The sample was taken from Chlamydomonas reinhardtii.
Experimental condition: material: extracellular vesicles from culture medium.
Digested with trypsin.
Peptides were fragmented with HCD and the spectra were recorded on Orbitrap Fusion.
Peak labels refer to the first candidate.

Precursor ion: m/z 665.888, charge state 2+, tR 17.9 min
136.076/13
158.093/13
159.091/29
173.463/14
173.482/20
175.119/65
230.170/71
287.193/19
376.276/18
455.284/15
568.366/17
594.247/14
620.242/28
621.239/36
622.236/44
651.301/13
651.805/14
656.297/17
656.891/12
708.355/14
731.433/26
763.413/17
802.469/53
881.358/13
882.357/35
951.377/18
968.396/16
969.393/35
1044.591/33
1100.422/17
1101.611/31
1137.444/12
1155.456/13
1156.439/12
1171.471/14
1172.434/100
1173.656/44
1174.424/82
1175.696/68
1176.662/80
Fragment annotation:
| m/z | ion |
|---|---|
| 175.119 | y1 +R |
| 763.413 | y7 |
| 1044.591 | y10 +PAL |
| 287.193 | b1 +[+229.1629]-G |
| 455.284 | b3 +PA |
| 568.366 | b4 +L |
| 731.433 | b5 +Y |
| 802.469 | b6 +A |
| 158.093 | y1-NH3 |
| 656.891 | parent-H2O²⁺ |
| 136.076 | Y immonium |
| 230.170 | cleaved tag |
Peptide call: [+229.1629]-GPALYAPVASR - very high, 99%
Mods: a TMT 6/10/11-plex tag on the N-terminus; Elemental formula: C58[13C]4H100N15[15N]O16; Calculated mass: 1329.7608 Da; Matched intensity: 29%; Bonds covered: 6 of 10; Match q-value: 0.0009; Protein match: F5/8 type C domain-containing protein (CHLRE_11g467632v5, A0A2K3D7I5); Location: 721-731